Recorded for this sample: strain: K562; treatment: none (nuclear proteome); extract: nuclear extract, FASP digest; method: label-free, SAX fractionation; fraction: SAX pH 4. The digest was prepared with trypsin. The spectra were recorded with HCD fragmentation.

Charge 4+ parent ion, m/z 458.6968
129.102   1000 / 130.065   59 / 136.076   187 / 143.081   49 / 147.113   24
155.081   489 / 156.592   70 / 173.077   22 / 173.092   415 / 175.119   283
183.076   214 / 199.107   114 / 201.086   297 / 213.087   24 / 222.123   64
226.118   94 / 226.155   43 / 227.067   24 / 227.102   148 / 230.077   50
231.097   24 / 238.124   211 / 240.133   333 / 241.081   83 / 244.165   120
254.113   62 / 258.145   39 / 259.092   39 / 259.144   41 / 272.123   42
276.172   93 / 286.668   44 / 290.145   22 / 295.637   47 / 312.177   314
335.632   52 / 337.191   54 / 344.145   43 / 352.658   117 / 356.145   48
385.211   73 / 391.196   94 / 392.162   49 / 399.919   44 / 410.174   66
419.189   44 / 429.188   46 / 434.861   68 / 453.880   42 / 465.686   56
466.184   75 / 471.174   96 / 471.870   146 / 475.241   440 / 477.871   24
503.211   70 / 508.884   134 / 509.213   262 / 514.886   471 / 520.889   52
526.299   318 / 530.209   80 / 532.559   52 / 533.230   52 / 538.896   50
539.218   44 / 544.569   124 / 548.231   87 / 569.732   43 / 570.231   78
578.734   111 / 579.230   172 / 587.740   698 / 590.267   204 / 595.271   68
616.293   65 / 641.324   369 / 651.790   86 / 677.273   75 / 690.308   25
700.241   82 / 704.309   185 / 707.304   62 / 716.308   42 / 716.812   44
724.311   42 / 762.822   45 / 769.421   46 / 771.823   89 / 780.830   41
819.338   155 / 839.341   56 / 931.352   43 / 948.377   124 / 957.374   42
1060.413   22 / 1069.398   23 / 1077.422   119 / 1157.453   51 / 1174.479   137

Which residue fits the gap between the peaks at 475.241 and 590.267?
Taking the difference yields 115.026, in agreement with aspartate (D), residue mass 115.027.

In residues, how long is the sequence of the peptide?
Its length is 15 residues.

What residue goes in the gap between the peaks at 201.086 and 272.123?
Here the gap is 71.037, a match for alanine (A) with its residue mass of 71.037.

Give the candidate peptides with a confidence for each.
EAAEEKPEEDNDYHR (99%)

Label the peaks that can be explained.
[(136.076, "immonium Y"), (143.081, "internal AA"), (156.592, "y2++"), (173.092, "a2"), (175.119, "y1"), (183.076, "b2-H2O"), (199.107, "internal PE-CO"), (201.086, "b2"), (226.155, "internal KP"), (227.102, "internal PE"), (230.077, "internal DN"), (231.097, "internal EE-CO"), (238.124, "y3++"), (240.133, "internal EK-H2O"), (241.081, "internal EE-H2O"), (254.113, "b3-H2O"), (258.145, "internal EK"), (259.092, "internal EE"), (272.123, "b3"), (295.637, "y4++"), (312.177, "y2"), (344.145, "y5-NH3++"), (352.658, "y5++"), (356.145, "internal PEE"), (392.162, "y9+++"), (410.174, "y6++"), (434.861, "y10+++"), (465.686, "y7-H2O++"), (466.184, "y7-NH3++"), (471.174, "internal PEED"), (475.241, "y3"), (477.871, "y11+++"), (520.889, "y12+++"), (530.209, "b5"), (539.218, "y8++"), (544.569, "y13+++"), (578.734, "y9-H2O++"), (579.230, "y9-NH3++"), (587.740, "y9++"), (590.267, "y4"), (651.790, "y10++"), (700.241, "internal PEEDND"), (704.309, "y5"), (707.304, "y11-H2O++"), (716.308, "y11++"), (716.812, "y11++ isotope"), (771.823, "y12-H2O++"), (780.830, "y12++"), (819.338, "y6"), (931.352, "y7-NH3"), (948.377, "y7"), (1077.422, "y8"), (1157.453, "y9-NH3"), (1174.479, "y9")]

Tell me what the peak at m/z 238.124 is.
m/z 238.124 represents y3++, namely the last 3 residues (YHR), charge 2+.

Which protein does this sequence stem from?
Polycomb group RING finger protein 3 (PCGF3, Q3KNV8), residues 136 to 150.

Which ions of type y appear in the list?
y1, y2, y3, y4, y5, y6, y7, y8, y9, y10, y11, y12 and y13.